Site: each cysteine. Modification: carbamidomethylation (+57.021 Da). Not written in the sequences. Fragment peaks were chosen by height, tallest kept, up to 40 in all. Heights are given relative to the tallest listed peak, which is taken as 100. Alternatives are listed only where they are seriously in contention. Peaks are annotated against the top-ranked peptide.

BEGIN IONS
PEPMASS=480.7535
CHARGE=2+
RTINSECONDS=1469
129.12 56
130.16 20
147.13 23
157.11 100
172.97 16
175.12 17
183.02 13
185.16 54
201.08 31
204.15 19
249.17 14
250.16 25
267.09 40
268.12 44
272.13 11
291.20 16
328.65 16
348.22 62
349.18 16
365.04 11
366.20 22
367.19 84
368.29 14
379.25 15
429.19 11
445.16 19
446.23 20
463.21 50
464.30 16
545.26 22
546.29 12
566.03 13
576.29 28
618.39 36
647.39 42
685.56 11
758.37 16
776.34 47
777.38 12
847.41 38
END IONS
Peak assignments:
147.13,y1
204.15,y2
291.20,y3
348.22,y4
463.21,y5
576.29,y6
647.39,y7
776.34,y8
847.41,y9
185.16,b2
129.12,y1-H2O
446.23,y5-NH3
758.37,y8-H2O
367.19,b4-H2O
157.11,a2
368.29,b4-H2O isotope
464.30,y5 isotope
777.38,y8 isotope
Match: LAEAIDGSGK [99%]
PTMs: none
Chemical formula: C40H69N11O16
Precursor mass error: +0.1 ppm
Matched intensity: 62%
Cleavages seen: 9 of 9
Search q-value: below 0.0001
Order not shown by the fragments: none

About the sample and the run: The sample was sourced from Mycolicibacterium smegmatis. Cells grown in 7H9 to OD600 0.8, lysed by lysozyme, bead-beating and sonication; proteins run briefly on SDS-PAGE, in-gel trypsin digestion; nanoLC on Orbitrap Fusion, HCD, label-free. Experimental condition: material: whole cells; medium: Middlebrook 7H9; time: mid-exponential phase (OD600 0.8); genotype: wild type. The digest was prepared with trypsin. MS used: Orbitrap Fusion. Low-resolution MS/MS; allow 0.5 m/z on fragment masses.